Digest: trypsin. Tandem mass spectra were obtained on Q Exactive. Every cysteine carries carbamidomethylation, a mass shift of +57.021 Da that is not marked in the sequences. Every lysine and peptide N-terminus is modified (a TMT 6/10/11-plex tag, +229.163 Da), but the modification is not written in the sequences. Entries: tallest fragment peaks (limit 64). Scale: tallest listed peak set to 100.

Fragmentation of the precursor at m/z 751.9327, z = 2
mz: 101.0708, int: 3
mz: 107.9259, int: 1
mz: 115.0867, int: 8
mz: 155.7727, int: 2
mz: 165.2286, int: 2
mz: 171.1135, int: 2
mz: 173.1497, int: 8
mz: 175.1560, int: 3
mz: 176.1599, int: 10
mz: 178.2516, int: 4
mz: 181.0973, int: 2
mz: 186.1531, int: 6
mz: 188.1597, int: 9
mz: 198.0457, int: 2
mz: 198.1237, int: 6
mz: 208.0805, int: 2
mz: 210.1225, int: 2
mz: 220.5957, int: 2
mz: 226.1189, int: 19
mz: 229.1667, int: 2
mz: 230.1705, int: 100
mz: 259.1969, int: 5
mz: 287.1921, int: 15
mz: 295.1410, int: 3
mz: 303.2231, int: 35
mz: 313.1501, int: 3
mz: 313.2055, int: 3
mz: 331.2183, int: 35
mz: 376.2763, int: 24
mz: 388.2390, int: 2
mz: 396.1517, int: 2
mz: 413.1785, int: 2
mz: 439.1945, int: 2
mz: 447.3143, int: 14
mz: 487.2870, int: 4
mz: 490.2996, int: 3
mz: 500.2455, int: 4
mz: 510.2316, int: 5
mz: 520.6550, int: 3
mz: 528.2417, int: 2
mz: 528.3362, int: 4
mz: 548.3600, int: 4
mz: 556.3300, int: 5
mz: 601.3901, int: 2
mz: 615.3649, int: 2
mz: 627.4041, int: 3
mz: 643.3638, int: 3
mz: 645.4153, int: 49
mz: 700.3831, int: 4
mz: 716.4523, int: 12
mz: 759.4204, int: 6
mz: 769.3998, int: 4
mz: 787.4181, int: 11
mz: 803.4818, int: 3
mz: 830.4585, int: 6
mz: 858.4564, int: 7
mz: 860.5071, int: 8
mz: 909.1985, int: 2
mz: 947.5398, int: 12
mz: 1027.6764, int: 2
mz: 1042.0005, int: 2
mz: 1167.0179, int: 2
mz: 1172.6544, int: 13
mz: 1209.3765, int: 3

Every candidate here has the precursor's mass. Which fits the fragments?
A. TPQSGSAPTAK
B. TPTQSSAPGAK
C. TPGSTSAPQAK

A - TPQSGSAPTAK.

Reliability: secure, 99%
Annotation: 376.28 is y1 +K, 447.31 is y2 +A, 548.36 is y3 +T, 645.42 is y4 +P, 716.45 is y5 +A, 803.48 is y6 +S, 860.51 is y7 +G, 947.54 is y8 +S, 1172.65 is y10 +PQ, 331.22 is b1 +T, 556.33 is b3 +PQ, 643.36 is b4 +S, 700.38 is b5 +G, 787.42 is b6 +S, 858.46 is b7 +A, 627.40 is y4-H2O, 769.40 is b6-H2O, 303.22 is a1, 528.34 is a3, 615.36 is a4, 759.42 is a6, 830.46 is a7, 198.12 is PQ-CO internal, 226.12 is PQ internal, 295.14 is PQS-H2O internal, 313.15 is PQS internal, 528.24 is PQSGSA internal, 101.07 is imm(Q), 230.17 is whole tag